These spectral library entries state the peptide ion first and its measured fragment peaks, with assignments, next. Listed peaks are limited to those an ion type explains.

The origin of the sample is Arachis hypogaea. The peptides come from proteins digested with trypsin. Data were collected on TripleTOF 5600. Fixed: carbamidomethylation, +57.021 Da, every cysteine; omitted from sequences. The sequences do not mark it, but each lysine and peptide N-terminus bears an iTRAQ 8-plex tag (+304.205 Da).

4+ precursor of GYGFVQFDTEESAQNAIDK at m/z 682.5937
* 136.074 36 = imm(Y)
* 362.232 19 = b1
* 451.318 100 = y1
* 525.289 15 = b2
* 566.341 62 = y2
* 582.321 37 = b3
* 679.426 17 = y3
* 729.390 42 = b4
* 828.440 14 = b5
* 846.513 16 = y5-H2O
* 956.505 16 = b6
Reliability: almost certain, 99%

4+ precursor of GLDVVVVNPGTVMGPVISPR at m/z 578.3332
* 155.079 16 = PG internal
* 158.089 15 = y1-NH3
* 175.116 34 = y1
* 212.100 14 = NP internal
* 238.114 19 = PGT-H2O internal
* 256.128 15 = PGT internal
* 305.212 15 = tag ion
* 362.231 29 = b1
* 420.221 20 = y8-NH3(2+)
* 472.280 35 = y4
* 475.319 15 = b2
* 571.358 20 = y5
* 590.342 100 = b3
* 668.404 31 = y6
* 689.405 41 = b4
* 725.414 29 = y7
* 788.492 41 = b5
* 856.462 30 = y8
* 887.539 15 = b6
* 986.619 15 = b7
Reliability: almost certain, 99%